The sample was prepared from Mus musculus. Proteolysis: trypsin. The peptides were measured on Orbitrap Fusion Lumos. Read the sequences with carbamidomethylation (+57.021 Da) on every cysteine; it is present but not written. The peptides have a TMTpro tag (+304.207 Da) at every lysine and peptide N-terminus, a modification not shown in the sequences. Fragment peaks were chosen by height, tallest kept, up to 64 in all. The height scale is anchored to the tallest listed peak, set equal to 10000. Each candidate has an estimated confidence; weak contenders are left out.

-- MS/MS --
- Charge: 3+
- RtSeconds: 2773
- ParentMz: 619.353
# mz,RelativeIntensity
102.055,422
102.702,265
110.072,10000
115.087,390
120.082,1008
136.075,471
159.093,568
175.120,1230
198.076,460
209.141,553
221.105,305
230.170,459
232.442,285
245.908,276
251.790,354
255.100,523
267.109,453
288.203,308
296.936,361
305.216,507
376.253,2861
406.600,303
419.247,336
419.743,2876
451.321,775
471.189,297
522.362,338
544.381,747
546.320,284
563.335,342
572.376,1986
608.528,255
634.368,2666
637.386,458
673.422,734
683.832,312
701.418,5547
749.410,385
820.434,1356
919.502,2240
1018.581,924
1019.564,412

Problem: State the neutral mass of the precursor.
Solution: 1855.037 Da, obtained as 3 × (m/z − 1.00728).

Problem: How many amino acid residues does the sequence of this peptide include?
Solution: It has 15 residues.

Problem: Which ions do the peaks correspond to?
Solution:
ion	m/z
y1	175.120
y2	288.203
y5	563.335
y6	634.368
y8	820.434
y9	919.502
y10	1018.581
b1	376.253
b3	572.376
b4	701.418
b5^2	419.743
a3	544.381
a4	673.422
internal-EH	267.109
imm E	102.055
imm H	110.072
imm F	120.082
intact tag	305.216

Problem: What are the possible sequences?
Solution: APVEHVVADAGAFLR 99%

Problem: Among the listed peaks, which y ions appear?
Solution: y1, y2, y5, y6, y8, y9 and y10.

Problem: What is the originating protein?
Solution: RNA-binding protein NOB1 (Nob1, Q8BW10), residues 2 to 16.

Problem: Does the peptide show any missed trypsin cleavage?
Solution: There are none.

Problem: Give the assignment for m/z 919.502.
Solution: The ion observed at m/z 919.502 is y9. It represents the last 9 residues (VADAGAFLR), charge 1+.